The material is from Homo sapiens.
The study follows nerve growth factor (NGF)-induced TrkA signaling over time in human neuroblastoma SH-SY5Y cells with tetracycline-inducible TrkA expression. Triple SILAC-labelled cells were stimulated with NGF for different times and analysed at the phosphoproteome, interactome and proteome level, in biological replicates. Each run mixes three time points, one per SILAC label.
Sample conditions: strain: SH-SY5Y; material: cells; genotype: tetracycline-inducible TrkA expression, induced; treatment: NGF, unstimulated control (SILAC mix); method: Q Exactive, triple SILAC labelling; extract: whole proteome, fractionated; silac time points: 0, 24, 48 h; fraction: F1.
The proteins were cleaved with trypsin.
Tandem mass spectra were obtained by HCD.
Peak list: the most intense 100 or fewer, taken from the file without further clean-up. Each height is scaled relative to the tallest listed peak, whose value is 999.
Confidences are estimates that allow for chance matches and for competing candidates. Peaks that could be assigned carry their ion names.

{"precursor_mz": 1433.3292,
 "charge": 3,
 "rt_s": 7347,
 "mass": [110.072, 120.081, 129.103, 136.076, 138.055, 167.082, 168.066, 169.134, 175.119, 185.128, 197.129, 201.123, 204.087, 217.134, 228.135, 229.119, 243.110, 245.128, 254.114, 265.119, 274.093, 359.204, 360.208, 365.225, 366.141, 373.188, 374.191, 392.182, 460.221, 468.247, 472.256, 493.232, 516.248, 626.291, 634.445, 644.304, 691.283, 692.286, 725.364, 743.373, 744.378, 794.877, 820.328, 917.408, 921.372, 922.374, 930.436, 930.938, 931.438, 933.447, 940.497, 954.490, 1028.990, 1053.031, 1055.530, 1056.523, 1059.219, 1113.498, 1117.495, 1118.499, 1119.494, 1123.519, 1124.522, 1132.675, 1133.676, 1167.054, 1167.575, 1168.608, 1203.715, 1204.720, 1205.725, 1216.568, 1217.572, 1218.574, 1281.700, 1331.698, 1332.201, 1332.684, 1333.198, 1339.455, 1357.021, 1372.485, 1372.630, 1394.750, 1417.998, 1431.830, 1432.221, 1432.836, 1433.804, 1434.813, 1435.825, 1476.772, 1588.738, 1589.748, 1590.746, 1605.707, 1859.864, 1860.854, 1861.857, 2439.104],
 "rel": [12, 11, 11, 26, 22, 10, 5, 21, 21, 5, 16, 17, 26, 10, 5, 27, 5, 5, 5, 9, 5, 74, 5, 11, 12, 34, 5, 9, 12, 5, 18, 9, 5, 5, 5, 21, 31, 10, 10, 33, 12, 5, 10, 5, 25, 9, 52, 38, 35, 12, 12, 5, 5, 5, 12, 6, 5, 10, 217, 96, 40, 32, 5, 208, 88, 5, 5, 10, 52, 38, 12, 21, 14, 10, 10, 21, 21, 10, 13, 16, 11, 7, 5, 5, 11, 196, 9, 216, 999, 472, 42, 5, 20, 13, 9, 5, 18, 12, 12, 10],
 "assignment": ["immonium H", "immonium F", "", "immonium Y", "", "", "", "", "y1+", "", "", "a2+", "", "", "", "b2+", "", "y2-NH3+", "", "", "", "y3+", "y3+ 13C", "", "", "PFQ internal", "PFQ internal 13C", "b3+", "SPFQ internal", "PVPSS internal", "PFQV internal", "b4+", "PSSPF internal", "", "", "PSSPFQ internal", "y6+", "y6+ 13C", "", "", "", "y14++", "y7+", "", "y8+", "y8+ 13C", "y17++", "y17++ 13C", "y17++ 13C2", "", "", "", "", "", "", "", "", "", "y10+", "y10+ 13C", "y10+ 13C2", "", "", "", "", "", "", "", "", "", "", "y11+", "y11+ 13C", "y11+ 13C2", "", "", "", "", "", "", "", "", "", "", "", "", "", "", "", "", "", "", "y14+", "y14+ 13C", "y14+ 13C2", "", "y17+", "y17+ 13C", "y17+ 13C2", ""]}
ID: VEYTPYEEGLHSVDVTYDGSPVPSSPFQVPVTEGC[Carbamidomethyl]DPSR selected as M+1 (prob. 90%)
Modifications: carbamidomethylation on C35 | Calculated mass: 4295.9481 Da | Share of listed intensity explained: 26% | From protein: Filamin-A (FLNA, P21333) | Protein positions: 1319-1357 | Species: Homo sapiens | Precursor neutral mass: 4296.966 Da (M+1 peak)